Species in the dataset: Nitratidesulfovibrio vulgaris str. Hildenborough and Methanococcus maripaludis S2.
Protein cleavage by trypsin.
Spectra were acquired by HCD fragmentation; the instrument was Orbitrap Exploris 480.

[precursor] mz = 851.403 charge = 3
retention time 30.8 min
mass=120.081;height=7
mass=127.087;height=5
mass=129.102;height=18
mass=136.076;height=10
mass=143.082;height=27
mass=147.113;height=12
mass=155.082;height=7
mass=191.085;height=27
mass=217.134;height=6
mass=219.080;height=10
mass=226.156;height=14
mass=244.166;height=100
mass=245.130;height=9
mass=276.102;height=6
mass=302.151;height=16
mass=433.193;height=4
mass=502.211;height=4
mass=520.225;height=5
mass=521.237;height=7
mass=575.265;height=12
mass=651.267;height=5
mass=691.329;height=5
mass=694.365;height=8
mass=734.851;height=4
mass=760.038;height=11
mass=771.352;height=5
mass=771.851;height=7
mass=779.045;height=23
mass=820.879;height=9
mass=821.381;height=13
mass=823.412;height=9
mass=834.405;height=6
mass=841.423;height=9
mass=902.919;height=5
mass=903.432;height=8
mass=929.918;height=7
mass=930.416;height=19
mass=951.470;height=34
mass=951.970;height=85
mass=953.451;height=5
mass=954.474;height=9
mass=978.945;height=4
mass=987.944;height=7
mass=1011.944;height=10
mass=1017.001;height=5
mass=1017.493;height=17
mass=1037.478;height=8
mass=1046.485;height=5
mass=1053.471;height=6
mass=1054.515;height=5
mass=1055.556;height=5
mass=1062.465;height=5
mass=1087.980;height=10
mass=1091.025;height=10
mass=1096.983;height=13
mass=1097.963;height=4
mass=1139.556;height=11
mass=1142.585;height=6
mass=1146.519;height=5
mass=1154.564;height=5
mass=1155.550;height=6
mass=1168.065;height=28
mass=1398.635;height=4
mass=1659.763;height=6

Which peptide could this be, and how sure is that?
SMGPFMPHRLPESMMEYTSVPK
Reliability: 99%

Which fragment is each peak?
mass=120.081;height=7 imm F
mass=127.087;height=5 n/a
mass=129.102;height=18 y1-H2O+
mass=136.076;height=10 imm Y
mass=143.082;height=27 n/a
mass=147.113;height=12 y1+
mass=155.082;height=7 n/a
mass=191.085;height=27 a2+
mass=217.134;height=6 n/a
mass=219.080;height=10 b2+
mass=226.156;height=14 y2-H2O+
mass=244.166;height=100 y2+
mass=245.130;height=9 n/a
mass=276.102;height=6 b3+
mass=302.151;height=16 internal GPF
mass=433.193;height=4 internal MGPF
mass=502.211;height=4 b5-H2O+
mass=520.225;height=5 b5+
mass=521.237;height=7 b9++
mass=575.265;height=12 n/a
mass=651.267;height=5 b6+
mass=691.329;height=5 n/a
mass=694.365;height=8 n/a
mass=734.851;height=4 n/a
mass=760.038;height=11 n/a
mass=771.352;height=5 n/a
mass=771.851;height=7 n/a
mass=779.045;height=23 n/a
mass=820.879;height=9 n/a
mass=821.381;height=13 n/a
mass=823.412;height=9 y7+
mass=834.405;height=6 y14++
mass=841.423;height=9 n/a
mass=902.919;height=5 n/a
mass=903.432;height=8 n/a
mass=929.918;height=7 b16++
mass=930.416;height=19 n/a
mass=951.470;height=34 y16++
mass=951.970;height=85 n/a
mass=953.451;height=5 n/a
mass=954.474;height=9 y8+
mass=978.945;height=4 n/a
mass=987.944;height=7 n/a
mass=1011.944;height=10 n/a
mass=1017.001;height=5 y17++
mass=1017.493;height=17 n/a
mass=1037.478;height=8 n/a
mass=1046.485;height=5 n/a
mass=1053.471;height=6 b18-NH3++
mass=1054.515;height=5 n/a
mass=1055.556;height=5 n/a
mass=1062.465;height=5 n/a
mass=1087.980;height=10 n/a
mass=1091.025;height=10 n/a
mass=1096.983;height=13 b19-NH3++
mass=1097.963;height=4 n/a
mass=1139.556;height=11 n/a
mass=1142.585;height=6 n/a
mass=1146.519;height=5 b20-NH3++
mass=1154.564;height=5 b10+
mass=1155.550;height=6 n/a
mass=1168.065;height=28 n/a
mass=1398.635;height=4 y12+
mass=1659.763;height=6 n/a

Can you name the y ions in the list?
y1, y2, y7, y8, y12, y14, y16 and y17.

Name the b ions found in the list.
b2, b3, b5, b6, b9, b10 and b16.